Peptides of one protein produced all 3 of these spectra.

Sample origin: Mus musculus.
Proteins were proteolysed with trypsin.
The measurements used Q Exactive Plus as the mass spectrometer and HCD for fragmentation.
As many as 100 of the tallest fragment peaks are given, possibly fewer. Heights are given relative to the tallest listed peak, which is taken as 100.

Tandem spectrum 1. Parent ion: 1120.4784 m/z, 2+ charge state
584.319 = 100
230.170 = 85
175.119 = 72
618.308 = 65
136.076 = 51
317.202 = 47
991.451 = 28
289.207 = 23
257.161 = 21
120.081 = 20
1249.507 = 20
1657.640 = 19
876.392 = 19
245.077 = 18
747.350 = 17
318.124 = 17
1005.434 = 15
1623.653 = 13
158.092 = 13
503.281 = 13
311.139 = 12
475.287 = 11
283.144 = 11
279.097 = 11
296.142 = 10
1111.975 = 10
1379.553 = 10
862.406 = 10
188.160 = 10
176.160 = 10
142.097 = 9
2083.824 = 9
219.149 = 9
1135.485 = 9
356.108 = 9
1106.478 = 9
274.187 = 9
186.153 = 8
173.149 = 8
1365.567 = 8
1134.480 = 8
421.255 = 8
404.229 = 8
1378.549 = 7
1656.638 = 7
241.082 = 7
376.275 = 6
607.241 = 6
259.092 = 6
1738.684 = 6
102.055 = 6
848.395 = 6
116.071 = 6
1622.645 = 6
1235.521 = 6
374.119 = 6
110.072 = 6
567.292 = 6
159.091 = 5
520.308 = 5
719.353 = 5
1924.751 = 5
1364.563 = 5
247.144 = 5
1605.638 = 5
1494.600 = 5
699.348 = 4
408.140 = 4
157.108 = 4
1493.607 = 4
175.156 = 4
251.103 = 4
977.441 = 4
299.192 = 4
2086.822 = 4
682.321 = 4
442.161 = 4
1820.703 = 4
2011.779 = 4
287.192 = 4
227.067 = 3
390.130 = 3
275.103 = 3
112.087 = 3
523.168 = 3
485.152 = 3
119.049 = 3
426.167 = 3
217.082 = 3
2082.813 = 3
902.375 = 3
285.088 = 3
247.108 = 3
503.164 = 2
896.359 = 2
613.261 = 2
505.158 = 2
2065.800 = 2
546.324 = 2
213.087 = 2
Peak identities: 175.119 = y1; 274.187 = y2; 421.255 = y3; 584.319 = y4; 699.348 = y5; 862.406 = y6; 991.451 = y7; 1106.478 = y8; 1235.521 = y9; 1364.563 = y10; 1493.607 = y11; 1622.645 = y12; 317.202 = b1; 503.281 = b2; 618.308 = b3; 747.350 = b4; 876.392 = b5; 1005.434 = b6; 1134.480 = b7; 1249.507 = b8; 1378.549 = b9; 1656.638 = b11; 157.108 = y1-H2O; 158.092 = y1-NH3; 257.161 = y2-NH3; 404.229 = y3-NH3; 567.292 = y4-NH3; 682.321 = y5-NH3; 289.207 = a1; 475.287 = a2; 719.353 = a4; 848.395 = a5; 977.441 = a6; 1111.975 = prec-NH3 2+; 217.082 = internal DE-CO; 219.149 = internal FV-CO; 227.067 = internal DE-H2O; 241.082 = internal EE-H2O; 245.077 = internal DE; 247.144 = internal FV; 251.103 = internal YD-CO; 259.092 = internal EE; 279.097 = internal YD; 283.144 = internal YF-CO; 311.139 = internal YF; 356.108 = internal DEE-H2O; 374.119 = internal DEE; 390.130 = internal DEY-H2O; 408.140 = internal DEY; 426.167 = internal DYF; 442.161 = internal YDY; 503.164 = internal DEEE; 523.168 = internal DEYD; 102.055 = E immonium; 112.087 = R-NH3 immonium; 120.081 = F immonium; 136.076 = Y immonium; 159.091 = W immonium; 230.170 = cleaved tag; 1135.485 = b7 M+1; 1365.567 = y10 M+1; 1379.553 = b9 M+1; 1494.600 = y11 M+1
Matches:
- [+229.1629]-SWDEEEEDEYDYFVR, 0.99

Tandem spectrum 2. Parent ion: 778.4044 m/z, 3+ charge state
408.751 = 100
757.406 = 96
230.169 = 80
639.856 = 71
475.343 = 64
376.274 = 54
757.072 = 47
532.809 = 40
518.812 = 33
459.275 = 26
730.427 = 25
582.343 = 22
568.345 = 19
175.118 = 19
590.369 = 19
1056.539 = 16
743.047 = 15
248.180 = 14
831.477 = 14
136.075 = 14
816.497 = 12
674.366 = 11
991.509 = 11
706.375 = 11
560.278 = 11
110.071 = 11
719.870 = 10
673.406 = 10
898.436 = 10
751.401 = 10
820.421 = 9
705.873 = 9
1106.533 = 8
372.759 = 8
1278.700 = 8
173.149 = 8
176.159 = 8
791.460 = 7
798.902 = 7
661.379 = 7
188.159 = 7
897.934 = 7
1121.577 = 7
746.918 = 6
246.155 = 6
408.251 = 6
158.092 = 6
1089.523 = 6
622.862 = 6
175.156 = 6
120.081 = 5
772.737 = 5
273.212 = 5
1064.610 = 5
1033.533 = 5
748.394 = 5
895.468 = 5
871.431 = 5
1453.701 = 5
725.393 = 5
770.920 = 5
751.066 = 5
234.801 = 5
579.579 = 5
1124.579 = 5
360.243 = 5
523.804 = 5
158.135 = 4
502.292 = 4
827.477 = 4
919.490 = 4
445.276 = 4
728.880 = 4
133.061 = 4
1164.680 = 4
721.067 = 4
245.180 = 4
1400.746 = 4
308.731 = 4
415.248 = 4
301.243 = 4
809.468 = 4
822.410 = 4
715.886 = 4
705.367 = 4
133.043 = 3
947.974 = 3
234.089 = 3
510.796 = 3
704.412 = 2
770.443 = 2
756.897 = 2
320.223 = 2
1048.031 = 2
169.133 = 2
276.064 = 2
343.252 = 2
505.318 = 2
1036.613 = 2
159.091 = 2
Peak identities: 376.274 = y1; 475.343 = y2; 590.369 = y3; 895.468 = y6; 816.497 = b4; 408.751 = b4 2+; 459.275 = b5 2+; 1064.610 = b6; 532.809 = b6 2+; 582.343 = b7 2+; 1278.700 = b8; 639.856 = b8 2+; 719.870 = b9 2+; 798.902 = b11 2+; 673.406 = y4-CH4SO; 730.427 = y5-CH4SO; 831.477 = y6-CH4SO; 991.509 = y7-CH4SO; 1106.533 = y8-CH4SO; 523.804 = b6-H2O 2+; 1036.613 = a6; 757.072 = prec-CH4SO 3+; 772.737 = prec-NH3 3+; 120.081 = F immonium; 133.043 = C(cam) immonium; 230.169 = cleaved tag; 757.406 = prec-CH4SO 3+ M+1
Matches:
- [+229.1629]-GK[+229.1629]GDTFVDC[+57.0215]TGM[+15.9949]DVK[+229.1629], 0.99

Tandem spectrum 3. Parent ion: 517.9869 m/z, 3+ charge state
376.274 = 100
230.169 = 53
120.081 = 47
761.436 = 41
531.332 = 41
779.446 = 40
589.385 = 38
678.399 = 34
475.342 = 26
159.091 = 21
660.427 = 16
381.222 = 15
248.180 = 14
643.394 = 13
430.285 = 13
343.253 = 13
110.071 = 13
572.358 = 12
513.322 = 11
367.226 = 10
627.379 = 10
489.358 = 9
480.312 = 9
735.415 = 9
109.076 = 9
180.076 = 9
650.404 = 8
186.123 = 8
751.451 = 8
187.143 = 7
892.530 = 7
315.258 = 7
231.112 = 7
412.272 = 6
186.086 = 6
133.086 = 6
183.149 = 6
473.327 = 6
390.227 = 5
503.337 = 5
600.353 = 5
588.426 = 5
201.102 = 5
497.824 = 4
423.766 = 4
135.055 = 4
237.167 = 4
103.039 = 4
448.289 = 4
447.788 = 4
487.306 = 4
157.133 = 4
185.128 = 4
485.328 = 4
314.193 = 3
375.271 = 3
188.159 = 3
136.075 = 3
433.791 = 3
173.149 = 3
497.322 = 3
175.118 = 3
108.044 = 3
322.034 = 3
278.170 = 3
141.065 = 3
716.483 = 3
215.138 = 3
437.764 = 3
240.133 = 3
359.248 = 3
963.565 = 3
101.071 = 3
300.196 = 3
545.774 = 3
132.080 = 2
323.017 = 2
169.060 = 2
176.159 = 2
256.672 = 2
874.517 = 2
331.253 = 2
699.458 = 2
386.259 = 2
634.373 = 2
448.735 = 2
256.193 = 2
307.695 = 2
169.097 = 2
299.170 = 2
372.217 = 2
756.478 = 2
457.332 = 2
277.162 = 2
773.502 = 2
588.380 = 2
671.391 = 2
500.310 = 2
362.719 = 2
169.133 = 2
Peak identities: 376.274 = y1; 475.342 = y2; 589.385 = y3; 660.427 = y4; 773.502 = y5; 343.253 = b1; 430.285 = b2; 531.332 = b3; 678.399 = b4; 779.446 = b5; 892.530 = b6; 963.565 = b7; 359.248 = y1-NH3; 457.332 = y2-H2O; 572.358 = y3-NH3; 643.394 = y4-NH3; 756.478 = y5-NH3; 412.272 = b2-H2O; 513.322 = b3-H2O; 761.436 = b5-H2O; 874.517 = b6-H2O; 315.258 = a1; 503.337 = a3; 650.404 = a4; 751.451 = a5; 157.133 = internal LA-CO; 185.128 = internal LA; 186.086 = internal AN; 187.143 = internal TL-CO; 215.138 = internal TL; 299.170 = internal LAN; 120.081 = F immonium; 230.169 = cleaved tag
Matches:
- [+229.1629]-LSTFTLANVK[+229.1629], 0.99

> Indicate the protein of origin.
SHC SH2 domain-binding protein 1 (Shcbp1, Q9Z179).

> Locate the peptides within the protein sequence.
LSTFTLANVK (154-163), SWDEEEEDEYDYFVR (208-222), GKGDTFVDCTGMDVK (418-432).

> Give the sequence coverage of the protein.
40 of 668 residues, which is 6%.